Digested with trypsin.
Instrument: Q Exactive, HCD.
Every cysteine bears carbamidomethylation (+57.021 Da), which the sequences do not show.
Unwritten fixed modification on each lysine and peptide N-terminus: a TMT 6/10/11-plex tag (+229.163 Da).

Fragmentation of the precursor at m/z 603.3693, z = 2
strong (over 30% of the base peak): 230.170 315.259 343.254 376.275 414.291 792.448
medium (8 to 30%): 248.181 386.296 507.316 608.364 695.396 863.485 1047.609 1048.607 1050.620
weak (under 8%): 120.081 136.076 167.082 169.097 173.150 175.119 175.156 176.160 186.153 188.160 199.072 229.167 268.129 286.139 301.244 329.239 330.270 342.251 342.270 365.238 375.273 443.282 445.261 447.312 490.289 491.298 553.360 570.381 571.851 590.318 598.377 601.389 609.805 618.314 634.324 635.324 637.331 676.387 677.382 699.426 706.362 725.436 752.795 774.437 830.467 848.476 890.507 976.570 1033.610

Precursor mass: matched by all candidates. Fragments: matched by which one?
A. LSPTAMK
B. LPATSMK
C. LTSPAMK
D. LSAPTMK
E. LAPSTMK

The peptide is LAPSTMK (E).

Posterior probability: 99%
Labelled peaks: int. AP = 169.10 | whole tag = 230.17 | int. PST-H2O = 268.13 | int. PST = 286.14 | a1 = 315.26 | b1 = 343.25 | y1 = 376.28 | a2 = 386.30 | b2 = 414.29 | y2-NH3 = 490.29 | y2 = 507.32 | a4 = 570.38 | b4 = 598.38 | y3 = 608.36 | y4-H2O = 677.38 | y4 = 695.40 | b5 = 699.43 | y5-H2O = 774.44 | y5 = 792.45 | b6 = 830.47 | y6 = 863.49